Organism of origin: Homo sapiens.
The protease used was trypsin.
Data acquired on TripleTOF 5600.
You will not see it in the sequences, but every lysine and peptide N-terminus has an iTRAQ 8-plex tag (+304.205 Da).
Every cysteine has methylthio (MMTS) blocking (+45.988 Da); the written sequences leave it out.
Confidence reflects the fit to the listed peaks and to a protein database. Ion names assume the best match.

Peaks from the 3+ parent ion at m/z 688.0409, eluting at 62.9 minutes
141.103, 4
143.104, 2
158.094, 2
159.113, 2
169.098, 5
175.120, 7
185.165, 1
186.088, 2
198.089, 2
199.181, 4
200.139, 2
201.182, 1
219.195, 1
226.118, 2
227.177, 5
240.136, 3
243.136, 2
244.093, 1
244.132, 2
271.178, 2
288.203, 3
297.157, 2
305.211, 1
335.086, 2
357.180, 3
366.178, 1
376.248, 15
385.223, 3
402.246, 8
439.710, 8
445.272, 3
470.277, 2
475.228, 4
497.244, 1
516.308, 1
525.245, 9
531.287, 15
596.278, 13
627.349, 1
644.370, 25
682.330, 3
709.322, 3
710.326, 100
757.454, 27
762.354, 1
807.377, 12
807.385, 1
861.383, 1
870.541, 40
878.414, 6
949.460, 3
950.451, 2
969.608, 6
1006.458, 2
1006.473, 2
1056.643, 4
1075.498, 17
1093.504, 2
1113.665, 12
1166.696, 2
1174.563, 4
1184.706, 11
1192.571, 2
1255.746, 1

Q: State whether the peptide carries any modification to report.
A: Negative.

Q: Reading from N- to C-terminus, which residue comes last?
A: Arginine (R)

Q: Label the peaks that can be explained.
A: {"175.120": "y1", "288.203": "y2", "402.246": "y3", "531.287": "y4", "644.370": "y5", "757.454": "y6", "870.541": "y7", "969.608": "y8", "1056.643": "y9", "1113.665": "y10", "1184.706": "y11", "1255.746": "y12", "376.248": "b1", "525.245": "b2", "596.278": "b3", "710.326": "b4", "807.377": "b5", "878.414": "b6", "949.460": "b7", "1006.473": "b8", "1093.504": "b9", "1192.571": "b10", "158.094": "y1-NH3", "271.178": "y2-NH3", "385.223": "y3-NH3", "627.349": "y5-NH3", "1166.696": "y11-H2O", "861.383": "b6-NH3", "1075.498": "b9-H2O", "1174.563": "b10-H2O", "497.244": "a2", "682.330": "a4", "141.103": "internal-PA-CO", "169.098": "internal-PA", "186.088": "internal-AN", "199.181": "internal-IL-CO", "227.177": "internal-IL", "240.136": "internal-PAA", "243.136": "internal-LE", "244.093": "internal-EN", "297.157": "internal-PAAG", "335.086": "internal-CAN", "305.211": "cleaved tag"}

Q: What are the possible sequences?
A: {"ACANPAAGSVILLENLR": 0.99}

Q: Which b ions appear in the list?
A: b1, b2, b3, b4, b5, b6, b7, b8, b9 and b10.